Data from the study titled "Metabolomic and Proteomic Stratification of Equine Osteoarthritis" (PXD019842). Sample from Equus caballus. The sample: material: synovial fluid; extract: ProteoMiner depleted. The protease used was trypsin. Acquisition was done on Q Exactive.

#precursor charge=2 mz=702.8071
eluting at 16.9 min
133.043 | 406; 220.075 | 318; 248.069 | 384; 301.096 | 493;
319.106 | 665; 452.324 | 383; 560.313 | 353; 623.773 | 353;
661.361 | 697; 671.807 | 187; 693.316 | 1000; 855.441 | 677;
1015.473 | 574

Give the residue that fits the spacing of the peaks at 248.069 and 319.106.
gap=71.037; residue=alanine (A); residue mass=71.037

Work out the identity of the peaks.
560.313 y5
661.361 y6
855.441 y8
1015.473 y9
248.069 b2
319.106 b3
301.096 b3-H2O
133.043 a1
220.075 a2

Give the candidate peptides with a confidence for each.
C(cam)SAAC(cam)GHTGVQTR
Confidence: near certain, 99%
Could also be: none

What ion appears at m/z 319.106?
m/z: 319.106 | Ion: b3 | Description: the first 3 residues (CSA), charge 1+

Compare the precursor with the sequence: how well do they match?
Against the calculated m/z of 702.8090, the error is -2.7 ppm.

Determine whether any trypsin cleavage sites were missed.
No missed cleavages.